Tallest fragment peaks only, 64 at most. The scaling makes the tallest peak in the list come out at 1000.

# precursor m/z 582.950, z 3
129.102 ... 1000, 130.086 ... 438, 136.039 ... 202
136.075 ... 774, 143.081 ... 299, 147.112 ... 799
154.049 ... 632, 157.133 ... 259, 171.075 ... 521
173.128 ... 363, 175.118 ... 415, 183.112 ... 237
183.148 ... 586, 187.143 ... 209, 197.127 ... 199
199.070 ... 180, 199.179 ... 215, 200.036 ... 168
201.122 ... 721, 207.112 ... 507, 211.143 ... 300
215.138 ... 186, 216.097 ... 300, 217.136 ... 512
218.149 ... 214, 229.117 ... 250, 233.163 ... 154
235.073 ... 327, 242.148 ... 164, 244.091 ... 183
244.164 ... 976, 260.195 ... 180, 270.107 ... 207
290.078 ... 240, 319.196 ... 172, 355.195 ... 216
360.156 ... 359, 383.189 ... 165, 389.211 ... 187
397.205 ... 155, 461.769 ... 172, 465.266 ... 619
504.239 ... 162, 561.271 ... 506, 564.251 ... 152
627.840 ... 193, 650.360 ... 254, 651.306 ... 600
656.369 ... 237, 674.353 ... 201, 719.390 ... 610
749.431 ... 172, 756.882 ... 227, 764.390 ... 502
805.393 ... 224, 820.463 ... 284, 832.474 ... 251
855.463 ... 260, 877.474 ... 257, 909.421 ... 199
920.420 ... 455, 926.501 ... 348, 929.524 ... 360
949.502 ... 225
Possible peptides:
* SM(ox)EESLQAAQHSITAK (very strong)
Elemental formula: C71H119N21O28S
Explained intensity: 25%
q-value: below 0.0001
Protein's organism: Sparus aurata
Measured neutral mass: 1745.828 Da
Order not fixed by the main ion series: S1-M2, S5-Q7, A9-Q10, H11-I13
What each peak is:
129.102 ... 1000 [y1-18], 130.086 ... 438 [y1-17], 136.039 ... 202 [?]
136.075 ... 774 [?], 143.081 ... 299 [?], 147.112 ... 799 [y1]
154.049 ... 632 [?], 157.133 ... 259 [?], 171.075 ... 521 [b2-64]
173.128 ... 363 [?], 175.118 ... 415 [?], 183.112 ... 237 [?]
183.148 ... 586 [?], 187.143 ... 209 [?], 197.127 ... 199 [?]
199.070 ... 180 [?], 199.179 ... 215 [?], 200.036 ... 168 [?]
201.122 ... 721 [y2-17], 207.112 ... 507 [?], 211.143 ... 300 [?]
215.138 ... 186 [?], 216.097 ... 300 [?], 217.136 ... 512 [?]
218.149 ... 214 [y2], 229.117 ... 250 [?], 233.163 ... 154 [?]
235.073 ... 327 [b2], 242.148 ... 164 [?], 244.091 ... 183 [?]
244.164 ... 976 [?], 260.195 ... 180 [?], 270.107 ... 207 [?]
290.078 ... 240 [?], 319.196 ... 172 [y3], 355.195 ... 216 [?]
360.156 ... 359 [?], 383.189 ... 165 [?], 389.211 ... 187 [?]
397.205 ... 155 [?], 461.769 ... 172 [?], 465.266 ... 619 [?]
504.239 ... 162 [?], 561.271 ... 506 [?], 564.251 ... 152 [?]
627.840 ... 193 [y12(2+)], 650.360 ... 254 [?], 651.306 ... 600 [?]
656.369 ... 237 [y6], 674.353 ... 201 [?], 719.390 ... 610 [?]
749.431 ... 172 [?], 756.882 ... 227 [y14(2+)], 764.390 ... 502 [?]
805.393 ... 224 [?], 820.463 ... 284 [?], 832.474 ... 251 [?]
855.463 ... 260 [y8], 877.474 ... 257 [?], 909.421 ... 199 [?]
920.420 ... 455 [?], 926.501 ... 348 [y9], 929.524 ... 360 [?]
949.502 ... 225 [?]

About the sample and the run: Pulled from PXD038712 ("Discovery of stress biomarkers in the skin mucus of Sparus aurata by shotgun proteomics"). The sample comes from Sparus aurata. Recorded for this sample: material: skin mucus; treatment: hypoxia. Cleavage enzyme: trypsin. Acquisition instrument: Q Exactive.